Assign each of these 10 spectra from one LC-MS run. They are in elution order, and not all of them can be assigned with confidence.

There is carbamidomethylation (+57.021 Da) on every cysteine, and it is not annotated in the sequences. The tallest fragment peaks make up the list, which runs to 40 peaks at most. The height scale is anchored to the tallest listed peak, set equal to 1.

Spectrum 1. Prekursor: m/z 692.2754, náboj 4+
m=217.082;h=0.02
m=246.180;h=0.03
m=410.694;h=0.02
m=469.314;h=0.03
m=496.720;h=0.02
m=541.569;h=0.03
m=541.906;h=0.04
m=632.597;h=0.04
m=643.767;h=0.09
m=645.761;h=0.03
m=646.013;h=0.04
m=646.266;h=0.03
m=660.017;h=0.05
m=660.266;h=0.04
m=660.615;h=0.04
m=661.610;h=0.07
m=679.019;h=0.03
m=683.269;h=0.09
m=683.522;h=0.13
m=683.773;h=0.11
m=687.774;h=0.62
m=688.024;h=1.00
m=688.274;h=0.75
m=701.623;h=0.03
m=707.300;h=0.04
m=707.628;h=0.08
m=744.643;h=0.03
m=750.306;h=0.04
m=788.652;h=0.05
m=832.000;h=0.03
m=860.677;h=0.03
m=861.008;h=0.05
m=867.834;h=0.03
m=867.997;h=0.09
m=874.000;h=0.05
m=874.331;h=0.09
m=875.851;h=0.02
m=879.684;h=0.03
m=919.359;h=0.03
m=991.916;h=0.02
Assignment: EGSEDEHSGSESEREEGDRDEASDK, high, 99%
Interpreted peaks: 688.024: parent-NH3^4 | 688.274: parent-NH3^4 isotope | 687.774: parent-H2O^4 | 874.331: b24^3 isotope | 707.628: y19^3 isotope | 661.610: y18^3 | 861.008: y23^3 isotope | 788.652: y21^3 | 874.000: b24^3 | 660.017: y24^4 | 707.300: y19^3 | 632.597: y17^3 | 750.306: y20^3 | 541.906: y14^3 isotope | 646.013: y23^4 isotope | 660.266: y24^4 isotope | 646.266: y6-H2O | 541.569: y14^3 | 645.761: y23^4 | 860.677: y23^3 | 879.684: y24^3 | 496.720: y9^2 | 991.916: y18^2 | 410.694: y7^2 | 217.082: int(SE)

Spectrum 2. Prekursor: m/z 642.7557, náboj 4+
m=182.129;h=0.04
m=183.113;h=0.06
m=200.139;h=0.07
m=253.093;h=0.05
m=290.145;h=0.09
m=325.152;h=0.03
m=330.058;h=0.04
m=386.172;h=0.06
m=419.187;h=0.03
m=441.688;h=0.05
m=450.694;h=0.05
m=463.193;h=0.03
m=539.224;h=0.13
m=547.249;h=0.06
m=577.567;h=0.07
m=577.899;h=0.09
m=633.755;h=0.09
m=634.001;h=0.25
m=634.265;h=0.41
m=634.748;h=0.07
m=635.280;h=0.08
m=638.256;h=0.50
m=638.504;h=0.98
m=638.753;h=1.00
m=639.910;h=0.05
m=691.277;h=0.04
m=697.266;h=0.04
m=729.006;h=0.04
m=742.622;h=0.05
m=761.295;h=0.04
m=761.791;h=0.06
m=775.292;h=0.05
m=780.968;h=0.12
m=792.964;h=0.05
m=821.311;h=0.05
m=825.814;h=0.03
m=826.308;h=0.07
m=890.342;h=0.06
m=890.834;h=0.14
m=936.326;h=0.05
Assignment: QVDHENDDADREDEEHSQEDR, fairly high, 90%
Interpreted peaks: 638.753: parent-NH3^4 isotope | 638.504: parent-NH3^4 | 638.256: parent-H2O^4 | 890.834: b15-NH3^2 | 539.224: y13^3 | 780.968: y19^3 | 577.899: y14^3 isotope | 290.145: y2 | 577.567: y14^3 | 826.308: b14-NH3^2 | 200.139: a2 | 386.172: y6^2 | 547.249: y4 | 761.791: b13-NH3^2 | 890.342: b15-H2O^2 | 450.694: y7^2 | 742.622: y18^3 | 441.688: y7-H2O^2 | 821.311: b7-NH3 | 936.326: b8-NH3 | 253.093: int(DH) | 761.295: b13-H2O^2 | 419.187: y3 | 463.193: b4-NH3 | 325.152: b3-H2O | 825.814: b14-H2O^2

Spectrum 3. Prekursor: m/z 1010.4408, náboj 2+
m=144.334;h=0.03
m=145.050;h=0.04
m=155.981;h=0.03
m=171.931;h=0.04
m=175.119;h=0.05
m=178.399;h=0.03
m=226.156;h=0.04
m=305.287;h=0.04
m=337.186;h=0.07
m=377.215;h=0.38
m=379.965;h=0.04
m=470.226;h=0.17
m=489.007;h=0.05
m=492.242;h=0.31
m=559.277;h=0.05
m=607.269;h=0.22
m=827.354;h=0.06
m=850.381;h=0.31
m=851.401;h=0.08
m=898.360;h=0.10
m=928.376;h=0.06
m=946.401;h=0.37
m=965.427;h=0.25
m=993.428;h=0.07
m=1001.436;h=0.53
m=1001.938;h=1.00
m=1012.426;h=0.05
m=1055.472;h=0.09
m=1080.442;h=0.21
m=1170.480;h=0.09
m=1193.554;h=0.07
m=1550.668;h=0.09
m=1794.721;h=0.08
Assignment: KPEDNENLDDKDDDTTR, high, 99%
Interpreted peaks: 1001.938: parent-NH3^2 | 1001.436: parent-H2O^2 | 377.215: y3 | 946.401: y16^2 | 850.381: y7 | 492.242: y4 | 965.427: y8 | 607.269: y5 | 1080.442: y9 | 470.226: b4 | 1550.668: y13 | 1055.472: b9 | 1170.480: b10 | 1794.721: y15 | 337.186: b3-H2O | 827.354: b7 | 175.119: y1 | 226.156: b2

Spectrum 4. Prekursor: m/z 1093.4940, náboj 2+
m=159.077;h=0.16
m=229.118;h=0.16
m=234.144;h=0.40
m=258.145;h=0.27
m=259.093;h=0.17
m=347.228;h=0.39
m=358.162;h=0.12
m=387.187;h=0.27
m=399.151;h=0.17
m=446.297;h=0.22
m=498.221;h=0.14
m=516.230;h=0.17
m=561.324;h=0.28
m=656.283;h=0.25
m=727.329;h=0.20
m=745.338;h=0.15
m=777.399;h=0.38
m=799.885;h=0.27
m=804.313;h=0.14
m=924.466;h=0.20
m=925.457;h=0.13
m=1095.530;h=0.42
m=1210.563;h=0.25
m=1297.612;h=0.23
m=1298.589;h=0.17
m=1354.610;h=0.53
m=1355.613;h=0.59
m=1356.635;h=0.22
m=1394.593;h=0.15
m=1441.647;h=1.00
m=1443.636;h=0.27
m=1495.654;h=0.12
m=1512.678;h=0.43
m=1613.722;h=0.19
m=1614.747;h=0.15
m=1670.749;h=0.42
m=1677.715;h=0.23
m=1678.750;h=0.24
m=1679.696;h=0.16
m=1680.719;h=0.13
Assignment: SAVEEGTASGSDGNFSEDVLSK, high, 99%
Interpreted peaks: 1441.647: y14 | 1355.613: y13 isotope | 1354.610: y13 | 1512.678: y15 | 1095.530: y10 | 1670.749: y17 | 234.144: y2 | 347.228: y3 | 777.399: y7 | 561.324: y5 | 387.187: b4 | 258.145: b3 | 656.283: b7-H2O | 1210.563: y11 | 446.297: y4 | 727.329: b8-H2O | 924.466: y8 | 1613.722: y16 | 516.230: b5 | 259.093: int(EE) | 229.118: int(VE) | 159.077: b2 | 745.338: b8 | 498.221: b5-H2O | 358.162: int(VEE) | 1495.654: y15-NH3

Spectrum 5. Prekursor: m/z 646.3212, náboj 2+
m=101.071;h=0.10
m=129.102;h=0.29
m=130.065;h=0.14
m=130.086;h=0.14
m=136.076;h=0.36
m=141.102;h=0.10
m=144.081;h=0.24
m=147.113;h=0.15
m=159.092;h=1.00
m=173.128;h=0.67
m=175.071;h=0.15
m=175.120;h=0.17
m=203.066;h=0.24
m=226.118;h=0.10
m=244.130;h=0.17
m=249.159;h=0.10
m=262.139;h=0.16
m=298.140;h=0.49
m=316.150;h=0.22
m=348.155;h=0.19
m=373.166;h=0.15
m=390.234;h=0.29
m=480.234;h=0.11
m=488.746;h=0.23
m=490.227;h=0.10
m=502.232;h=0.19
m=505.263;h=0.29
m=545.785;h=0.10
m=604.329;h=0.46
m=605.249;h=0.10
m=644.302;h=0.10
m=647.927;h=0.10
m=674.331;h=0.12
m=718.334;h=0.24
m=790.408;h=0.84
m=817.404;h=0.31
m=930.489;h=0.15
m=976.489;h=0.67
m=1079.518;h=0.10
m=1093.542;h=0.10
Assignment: DSIWWVDKDK, high, 99%
Interpreted peaks: 159.092: W immonium | 790.408: y6 | 976.489: y7 | 298.140: b3-H2O | 604.329: y5 | 390.234: y3 | 129.102: y1-H2O | 505.263: y4 | 203.066: b2 | 488.746: y7^2 | 316.150: b3 | 502.232: b4 | 244.130: y2-H2O | 262.139: y2 | 175.071: a2 | 147.113: y1 | 373.166: int(WW) | 130.086: y1-NH3 | 480.234: y7-NH3^2

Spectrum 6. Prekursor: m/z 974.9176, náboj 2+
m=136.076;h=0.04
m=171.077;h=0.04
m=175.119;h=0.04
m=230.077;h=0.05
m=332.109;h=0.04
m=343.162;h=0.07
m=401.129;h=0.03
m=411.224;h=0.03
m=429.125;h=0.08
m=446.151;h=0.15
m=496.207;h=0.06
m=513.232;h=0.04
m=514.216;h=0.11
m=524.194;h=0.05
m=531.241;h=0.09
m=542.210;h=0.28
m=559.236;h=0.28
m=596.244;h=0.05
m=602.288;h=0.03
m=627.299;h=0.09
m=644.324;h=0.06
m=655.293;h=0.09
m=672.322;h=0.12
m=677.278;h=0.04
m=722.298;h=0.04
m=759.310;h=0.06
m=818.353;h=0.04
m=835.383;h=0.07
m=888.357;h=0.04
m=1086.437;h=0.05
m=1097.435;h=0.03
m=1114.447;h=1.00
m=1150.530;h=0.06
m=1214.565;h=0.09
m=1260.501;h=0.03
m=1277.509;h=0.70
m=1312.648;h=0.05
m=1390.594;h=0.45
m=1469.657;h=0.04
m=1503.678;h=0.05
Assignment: N(+0.98)TDNIIYPEEYSSCSR, fairly high, 85% or NTDN(+0.98)IIYPEEYSSCSR, very low, 15%
Localization is not certain.
Interpreted peaks under the best match: 1114.447: y9 | 1277.509: y10 | 1390.594: y11 | 542.210: b5-NH3 | 559.236: b5 | 446.151: b4 | 672.322: b6 | 655.293: b6-NH3 | 531.241: a5 | 429.125: b4-NH3 | 343.162: int(DNI) | 835.383: b7 | 759.310: y6 | 644.324: a6 | 1503.678: y12 | 230.077: int(DN) | 596.244: y5 | 136.076: Y immonium | 818.353: b7-NH3 | 332.109: b3 | 888.357: y7 | 175.119: y1

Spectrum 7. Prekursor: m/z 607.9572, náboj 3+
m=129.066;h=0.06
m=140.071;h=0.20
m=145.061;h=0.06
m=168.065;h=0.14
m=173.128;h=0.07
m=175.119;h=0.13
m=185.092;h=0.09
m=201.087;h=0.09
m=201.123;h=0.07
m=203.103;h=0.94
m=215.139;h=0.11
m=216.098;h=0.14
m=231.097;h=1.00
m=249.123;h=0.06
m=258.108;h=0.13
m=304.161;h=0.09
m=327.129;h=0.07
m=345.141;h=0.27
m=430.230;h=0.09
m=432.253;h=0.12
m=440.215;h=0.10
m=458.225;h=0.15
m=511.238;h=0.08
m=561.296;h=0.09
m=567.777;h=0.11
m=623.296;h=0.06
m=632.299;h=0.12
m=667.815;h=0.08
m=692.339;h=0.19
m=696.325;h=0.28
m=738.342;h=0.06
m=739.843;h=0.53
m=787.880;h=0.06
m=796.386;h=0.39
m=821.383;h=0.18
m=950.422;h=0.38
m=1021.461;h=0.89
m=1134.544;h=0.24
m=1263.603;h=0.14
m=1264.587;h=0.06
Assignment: TEISGAEIAEEMEKER, high, 99%
Interpreted peaks: 231.097: b2 | 203.103: a2 | 1021.461: y8 | 739.843: y13^2 | 796.386: y14^2 | 950.422: y7 | 696.325: y12^2 | 345.141: int(SGAE) | 1134.544: y9 | 692.339: y5 | 821.383: y6 | 216.098: int(SGA) | 175.119: y1 | 258.108: int(GAE) | 632.299: y10^2 | 432.253: y3 | 567.777: y9^2 | 201.087: int(AE) | 561.296: y4 | 304.161: y2 | 667.815: y11^2 | 511.238: y8^2 | 173.128: int(IS-CO) | 201.123: int(IS) | 129.066: int(GA) | 623.296: y10-H2O^2 | 145.061: int(SG)

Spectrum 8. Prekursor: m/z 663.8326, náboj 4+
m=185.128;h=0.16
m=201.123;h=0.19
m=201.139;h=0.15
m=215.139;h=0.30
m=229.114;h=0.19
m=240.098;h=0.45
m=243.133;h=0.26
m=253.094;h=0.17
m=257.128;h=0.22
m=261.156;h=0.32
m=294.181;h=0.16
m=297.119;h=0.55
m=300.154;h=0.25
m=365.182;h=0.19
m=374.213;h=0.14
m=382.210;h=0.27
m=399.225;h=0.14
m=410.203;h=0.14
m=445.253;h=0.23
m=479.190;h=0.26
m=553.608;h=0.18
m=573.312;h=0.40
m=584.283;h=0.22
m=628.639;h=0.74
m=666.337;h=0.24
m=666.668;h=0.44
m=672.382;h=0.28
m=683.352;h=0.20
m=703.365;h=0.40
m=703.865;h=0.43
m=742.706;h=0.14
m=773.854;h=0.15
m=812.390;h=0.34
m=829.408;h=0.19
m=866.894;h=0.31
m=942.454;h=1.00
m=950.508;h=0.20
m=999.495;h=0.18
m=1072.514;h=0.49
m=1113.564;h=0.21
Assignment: EQGLEVLPEHDPIRDQSWYVNK, low, 60%
Interpreted peaks: 942.454: y15^2 | 628.639: y15^3 | 297.119: b3-H2O | 240.098: b2-H2O | 666.668: y16^3 isotope | 703.865: y11^2 isotope | 703.365: y11^2 | 261.156: y2 | 479.190: int(PEHD) | 300.154: int(GLE) | 666.337: y16^3 | 829.408: y13^2 | 399.225: int(GLEV) | 410.203: b4-H2O

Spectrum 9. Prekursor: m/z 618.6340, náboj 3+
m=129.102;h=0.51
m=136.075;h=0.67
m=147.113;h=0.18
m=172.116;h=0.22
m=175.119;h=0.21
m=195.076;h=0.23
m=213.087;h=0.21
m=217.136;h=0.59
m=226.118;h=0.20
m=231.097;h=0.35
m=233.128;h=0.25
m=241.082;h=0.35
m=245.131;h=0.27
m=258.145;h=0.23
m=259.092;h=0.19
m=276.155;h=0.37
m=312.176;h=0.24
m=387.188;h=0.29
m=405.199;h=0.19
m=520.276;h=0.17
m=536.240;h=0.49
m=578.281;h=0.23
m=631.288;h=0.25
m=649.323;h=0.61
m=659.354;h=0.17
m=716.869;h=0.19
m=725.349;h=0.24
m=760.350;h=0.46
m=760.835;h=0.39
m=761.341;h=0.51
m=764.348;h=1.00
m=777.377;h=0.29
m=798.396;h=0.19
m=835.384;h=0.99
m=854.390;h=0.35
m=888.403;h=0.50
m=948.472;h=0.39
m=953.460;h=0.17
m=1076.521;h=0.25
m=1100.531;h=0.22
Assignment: EEYDKIQIADLMEEK, high, 99%
Interpreted peaks: 764.348: y6 | 835.384: y7 | 136.075: Y immonium | 649.323: y5 | 217.136: int(LM-CO) | 129.102: y1-H2O | 761.341: b6-NH3 | 888.403: b7-H2O | 536.240: y4 | 760.350: b6-H2O | 948.472: y8 | 276.155: y2 | 231.097: a2 | 854.390: b14^2 | 241.082: b2-H2O | 387.188: y3-H2O | 245.131: int(LM) | 1076.521: y9 | 725.349: b12^2 | 258.145: y2-H2O | 798.396: y13^2 | 716.869: y12^2 | 405.199: y3 | 259.092: b2 | 147.113: y1 | 520.276: int(YDKI) | 659.354: y11^2

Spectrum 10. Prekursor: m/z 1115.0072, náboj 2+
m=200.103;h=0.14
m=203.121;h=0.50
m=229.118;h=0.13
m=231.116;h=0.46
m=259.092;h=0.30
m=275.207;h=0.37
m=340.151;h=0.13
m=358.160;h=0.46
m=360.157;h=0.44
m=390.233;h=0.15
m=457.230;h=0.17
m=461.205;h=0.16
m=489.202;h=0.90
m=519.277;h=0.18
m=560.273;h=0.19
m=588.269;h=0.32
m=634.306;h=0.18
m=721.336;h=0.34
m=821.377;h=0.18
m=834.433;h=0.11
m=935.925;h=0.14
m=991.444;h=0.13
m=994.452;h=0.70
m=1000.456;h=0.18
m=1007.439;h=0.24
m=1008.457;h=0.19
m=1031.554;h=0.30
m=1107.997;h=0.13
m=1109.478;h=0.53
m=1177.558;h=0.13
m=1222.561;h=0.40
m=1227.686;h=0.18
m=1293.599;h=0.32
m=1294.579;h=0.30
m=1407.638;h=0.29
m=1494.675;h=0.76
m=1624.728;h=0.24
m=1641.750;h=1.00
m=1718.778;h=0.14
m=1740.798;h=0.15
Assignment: MVEEVFSNAIDCLSDEDKK, high, 99%
Interpreted peaks: 1641.750: y14 | 489.202: b4 | 1494.675: y13 | 994.452: y8 | 1109.478: y9 | 203.121: a2 | 231.116: b2 | 358.160: int(VEE) | 360.157: b3 | 1222.561: y10 | 275.207: y2 | 721.336: y6 | 588.269: b5 | 1293.599: y11 | 259.092: int(EE) | 1407.638: y12 | 1624.728: y14-NH3 | 1007.439: b9 | 560.273: a5 | 634.306: y5 | 821.377: y14^2 | 519.277: y4 | 457.230: int(VEEV) | 461.205: a4 | 1740.798: y15 | 390.233: y3 | 991.444: y17-NH3^2 | 229.118: int(VE) | 340.151: int(VEE-H2O)

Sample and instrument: Sampled organism(s): Homo sapiens. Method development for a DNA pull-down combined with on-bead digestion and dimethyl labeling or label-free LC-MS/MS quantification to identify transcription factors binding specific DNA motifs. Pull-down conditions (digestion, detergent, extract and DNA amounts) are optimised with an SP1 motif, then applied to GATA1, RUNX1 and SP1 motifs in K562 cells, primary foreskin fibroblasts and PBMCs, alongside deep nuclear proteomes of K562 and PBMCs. The protease here was trypsin. Fragment ions were generated by HCD.